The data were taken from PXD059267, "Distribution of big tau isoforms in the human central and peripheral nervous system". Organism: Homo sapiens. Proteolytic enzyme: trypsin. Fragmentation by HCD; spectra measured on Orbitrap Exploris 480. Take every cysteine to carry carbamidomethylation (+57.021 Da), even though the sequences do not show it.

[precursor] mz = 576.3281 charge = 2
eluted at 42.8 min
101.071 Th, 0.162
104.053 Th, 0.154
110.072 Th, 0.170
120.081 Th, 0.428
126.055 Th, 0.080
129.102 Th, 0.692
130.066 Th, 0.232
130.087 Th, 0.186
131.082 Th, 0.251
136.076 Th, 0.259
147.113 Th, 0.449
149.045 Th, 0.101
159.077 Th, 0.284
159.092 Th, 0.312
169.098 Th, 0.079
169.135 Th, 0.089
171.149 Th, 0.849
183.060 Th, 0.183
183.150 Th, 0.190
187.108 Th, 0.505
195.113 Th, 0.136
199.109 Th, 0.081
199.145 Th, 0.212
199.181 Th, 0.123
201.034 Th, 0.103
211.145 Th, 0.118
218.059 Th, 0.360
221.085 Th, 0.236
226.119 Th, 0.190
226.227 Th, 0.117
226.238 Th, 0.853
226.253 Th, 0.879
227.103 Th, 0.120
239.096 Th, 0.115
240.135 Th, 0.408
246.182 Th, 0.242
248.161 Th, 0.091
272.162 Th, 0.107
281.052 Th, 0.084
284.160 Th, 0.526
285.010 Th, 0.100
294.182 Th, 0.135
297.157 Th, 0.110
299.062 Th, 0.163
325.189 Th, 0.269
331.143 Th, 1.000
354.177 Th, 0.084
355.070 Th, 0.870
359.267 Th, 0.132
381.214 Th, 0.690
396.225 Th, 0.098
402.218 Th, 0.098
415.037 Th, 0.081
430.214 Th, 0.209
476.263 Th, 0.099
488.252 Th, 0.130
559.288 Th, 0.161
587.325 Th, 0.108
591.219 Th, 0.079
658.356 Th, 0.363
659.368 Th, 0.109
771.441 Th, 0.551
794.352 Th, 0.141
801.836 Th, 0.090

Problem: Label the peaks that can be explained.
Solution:
187.108: y2 +PA
284.160: y3 +P
381.214: y4 +P
169.098: b2 +AP
297.157: b3 +Q
396.225: b4 +V
559.288: b5 +Y
658.356: b6 +V
771.441: b7 +L
325.189: internal PQV
488.252: internal PQVY
101.071: Imm-Q
136.076: Imm-Y

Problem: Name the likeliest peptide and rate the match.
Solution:
1. APQVYVLPPPA | 0.99

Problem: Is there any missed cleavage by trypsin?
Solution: No, none.